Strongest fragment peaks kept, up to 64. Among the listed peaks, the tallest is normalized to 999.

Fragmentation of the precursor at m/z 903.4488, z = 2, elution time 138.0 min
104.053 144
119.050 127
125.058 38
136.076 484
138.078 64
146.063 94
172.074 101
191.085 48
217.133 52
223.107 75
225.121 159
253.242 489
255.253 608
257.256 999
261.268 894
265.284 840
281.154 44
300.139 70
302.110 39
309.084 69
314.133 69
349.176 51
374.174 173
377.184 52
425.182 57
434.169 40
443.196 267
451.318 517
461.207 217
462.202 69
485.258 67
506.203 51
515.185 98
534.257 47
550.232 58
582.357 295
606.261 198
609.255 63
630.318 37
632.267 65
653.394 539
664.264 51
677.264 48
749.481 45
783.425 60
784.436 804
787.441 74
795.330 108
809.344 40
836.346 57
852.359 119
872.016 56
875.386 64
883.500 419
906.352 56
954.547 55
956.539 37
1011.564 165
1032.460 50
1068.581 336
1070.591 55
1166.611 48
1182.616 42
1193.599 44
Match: (ac)-SIMSYNGGAVMAMK(tmtpro) (99%)
Molecular formula: C71[13C]7H129N17[15N]2O23S3
Monoisotopic mass: 1804.8846 Da
Intensity explained: 45%
Cleavages seen: 11 of 13
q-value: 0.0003
Protein: Proteasome subunit beta (Psmb3, A0A3L7HBQ0)
Protein positions: 2-15
Taxon: Cricetulus griseus
Observed mass: 1804.883 Da
Ions assigned:
y1	451.318
y2	582.357
y3	653.394
y4	784.436
y5	883.500
y6	954.547
y7	1011.564
y8	1068.581
y9	1182.616
b3	374.174
b4	461.207
b7	795.330
b8	852.359
b2-H2O	225.121
b4-H2O	443.196
b5-H2O	606.261
b9-NH3	906.352
imm M	104.053
imm Y	136.076

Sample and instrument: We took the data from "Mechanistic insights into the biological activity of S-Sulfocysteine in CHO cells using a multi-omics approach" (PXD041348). The origin of the sample is Cricetulus griseus. The study examines how S-sulfocysteine, a cysteine derivative used in feeds, is taken up and metabolized by antibody-producing CHO-K1 GS cells during a fed-batch process. Cells fed cysteine or S-sulfocysteine were sampled over culture days for metabolomics and TMT-based proteomics. These runs are high-pH fractions of one TMT-multiplexed day-10 proteome sample. Enzyme: trypsin. The data come from timsTOF Pro.